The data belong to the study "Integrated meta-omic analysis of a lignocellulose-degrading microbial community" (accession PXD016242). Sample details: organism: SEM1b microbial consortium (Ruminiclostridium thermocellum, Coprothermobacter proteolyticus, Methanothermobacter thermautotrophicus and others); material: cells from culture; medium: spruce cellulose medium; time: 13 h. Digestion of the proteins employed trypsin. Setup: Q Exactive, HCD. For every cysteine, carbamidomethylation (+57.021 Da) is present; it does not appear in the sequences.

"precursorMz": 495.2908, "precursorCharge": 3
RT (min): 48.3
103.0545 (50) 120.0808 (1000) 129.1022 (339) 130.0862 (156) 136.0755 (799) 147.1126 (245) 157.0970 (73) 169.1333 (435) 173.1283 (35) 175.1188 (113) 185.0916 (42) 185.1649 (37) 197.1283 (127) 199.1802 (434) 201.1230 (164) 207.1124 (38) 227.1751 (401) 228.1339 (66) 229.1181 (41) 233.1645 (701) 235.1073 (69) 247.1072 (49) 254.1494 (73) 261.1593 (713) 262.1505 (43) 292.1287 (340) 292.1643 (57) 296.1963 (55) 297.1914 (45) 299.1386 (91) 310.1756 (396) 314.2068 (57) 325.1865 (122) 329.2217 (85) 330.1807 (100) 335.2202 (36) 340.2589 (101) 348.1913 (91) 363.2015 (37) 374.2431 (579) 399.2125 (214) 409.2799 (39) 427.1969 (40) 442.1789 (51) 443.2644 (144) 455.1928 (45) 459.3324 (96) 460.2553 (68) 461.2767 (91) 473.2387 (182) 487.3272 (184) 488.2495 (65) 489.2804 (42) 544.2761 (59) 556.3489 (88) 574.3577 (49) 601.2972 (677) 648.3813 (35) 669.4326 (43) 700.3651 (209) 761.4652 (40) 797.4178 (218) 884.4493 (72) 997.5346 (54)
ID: FIIILSPVGAYYK - very strong, 99%
PTMs: none | Molecular formula: C75H114N14O17 | Calculated monoisotopic mass: 1482.8486 Da | Precursor mass error: +1.3 ppm | Matched intensity: 87% | Backbone bonds with an ion: 11 of 12 | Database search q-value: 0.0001 | Protein: Branched-chain-amino-acid aminotransferase (Cthe_0856, A3DDR1) | Location: 158-170 | Neutral mass: 1482.851 Da | Order not shown by the fragments: F1-I2
Fragment annotation:
mz,ion
120.0808,imm(F)
129.1022,y1-H2O
130.0862,y1-NH3
136.0755,imm(Y)
147.1126,y1
157.0970,internal VG
169.1333,internal PV-CO
173.1283,internal LS-CO
185.0916,internal SP
197.1283,internal PV
199.1802,internal II-CO
201.1230,internal LS
207.1124,internal AY-CO
227.1751,internal II
228.1339,internal VGA
233.1645,a2
235.1073,internal AY
254.1494,internal PVG
261.1593,b2
292.1287,internal GAY
292.1643,y2-H2O
296.1963,internal ILS-H2O
310.1756,y2
314.2068,internal ILS
325.1865,internal PVGA
340.2589,internal III
374.2431,b3
399.2125,y7(2+)
455.1928,internal GAYY
459.3324,a4
473.2387,y3
487.3272,b4
488.2495,internal PVGAY
544.2761,y4
601.2972,y5
669.4326,b6-H2O
700.3651,y6
797.4178,y7
884.4493,y8
997.5346,y9